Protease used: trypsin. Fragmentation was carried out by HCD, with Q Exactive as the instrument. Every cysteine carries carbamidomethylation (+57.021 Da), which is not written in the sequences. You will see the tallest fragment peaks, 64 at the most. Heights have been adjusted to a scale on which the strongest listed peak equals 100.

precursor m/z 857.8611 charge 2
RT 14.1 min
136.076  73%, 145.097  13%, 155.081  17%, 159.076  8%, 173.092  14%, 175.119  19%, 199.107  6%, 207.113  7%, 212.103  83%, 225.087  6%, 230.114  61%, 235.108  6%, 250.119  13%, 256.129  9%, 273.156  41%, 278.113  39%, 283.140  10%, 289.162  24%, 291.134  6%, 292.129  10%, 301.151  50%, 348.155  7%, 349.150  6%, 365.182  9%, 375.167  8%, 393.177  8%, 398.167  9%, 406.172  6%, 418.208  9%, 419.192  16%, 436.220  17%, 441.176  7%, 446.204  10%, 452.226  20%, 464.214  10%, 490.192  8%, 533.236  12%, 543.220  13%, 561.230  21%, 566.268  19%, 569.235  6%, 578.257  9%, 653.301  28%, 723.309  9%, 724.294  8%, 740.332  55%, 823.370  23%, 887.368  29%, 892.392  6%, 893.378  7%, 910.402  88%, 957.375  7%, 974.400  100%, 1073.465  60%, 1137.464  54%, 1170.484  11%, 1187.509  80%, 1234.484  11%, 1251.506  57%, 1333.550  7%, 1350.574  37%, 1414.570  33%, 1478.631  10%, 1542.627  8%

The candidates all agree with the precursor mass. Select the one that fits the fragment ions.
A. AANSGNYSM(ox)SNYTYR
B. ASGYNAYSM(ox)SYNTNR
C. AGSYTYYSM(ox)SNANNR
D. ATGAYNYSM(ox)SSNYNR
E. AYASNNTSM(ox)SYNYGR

Best fit: D
Looking at matched b and y ions, we get 1 for A, 3 for B, 3 for C, 18 for D and 3 for E.

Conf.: near certain
Annotation:
y(8): 974.400
y(8)-CH4SO: 910.402
b(3)-H2O: 212.103
y(10)-CH4SO: 1187.509
Imm-Y: 136.076
b(3): 230.114
y(9)-CH4SO: 1073.465
y(10): 1251.506
y(6): 740.332
y(9): 1137.464
b(4): 301.151
a(4): 273.156
int(YN): 278.113
y(11)-CH4SO: 1350.574
y(11): 1414.570
y(7): 887.368
y(5): 653.301
y(2): 289.162
y(7)-CH4SO: 823.370
b(6)-NH3: 561.230
y(3): 452.226
y(1): 175.119
y(4): 566.268
a(5): 436.220
b(2)-H2O: 155.081
b(2): 173.092
int(YN-CO): 250.119
a(2): 145.097
y(10)-NH3: 1234.484
b(5)-H2O: 446.204
y(13)-CH4SO: 1478.631
b(4)-H2O: 283.140
b(5): 464.214
int(GAY): 292.129
b(6): 578.257
b(7)-H2O: 723.309
int(TGAY): 393.177
y(13): 1542.627
int(TG): 159.076
b(7)-NH3: 724.294
int(YNY): 441.176
b(9)-H2O: 957.375
int(AY-CO): 207.113
int(AYN): 349.150
y(9)²⁺: 569.235
int(GAYN): 406.172
int(AY): 235.108